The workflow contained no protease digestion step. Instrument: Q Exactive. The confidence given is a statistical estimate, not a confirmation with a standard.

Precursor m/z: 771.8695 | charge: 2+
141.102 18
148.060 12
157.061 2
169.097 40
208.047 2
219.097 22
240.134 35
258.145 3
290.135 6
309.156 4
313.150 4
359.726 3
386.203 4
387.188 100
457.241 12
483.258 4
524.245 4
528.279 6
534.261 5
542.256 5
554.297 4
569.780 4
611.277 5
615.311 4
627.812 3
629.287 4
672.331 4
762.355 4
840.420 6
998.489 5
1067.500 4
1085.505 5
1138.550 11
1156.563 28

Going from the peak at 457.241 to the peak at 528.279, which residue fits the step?
Gap 71.038: alanine (A), residue mass 71.037.

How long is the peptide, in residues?
Number of residues: 18.

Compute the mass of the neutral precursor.
1541.724 Da, calculated as (m/z − 1.00728) × 2.

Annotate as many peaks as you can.
141.102: internal PA-CO; 148.060: y1; 169.097: internal PA; 219.097: y2; 240.134: internal APA; 290.135: y3; 313.150: internal ASGP; 386.203: b4; 387.188: y4; 457.241: b5; 528.279: b6; 534.261: b13-H2O++; 569.780: b14-H2O++; 615.311: b7; 672.331: b8; 840.420: b10; 998.489: b12; 1138.550: b14-H2O; 1156.563: b14

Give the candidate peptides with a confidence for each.
ADKAAASGPASASAPAAE [90%]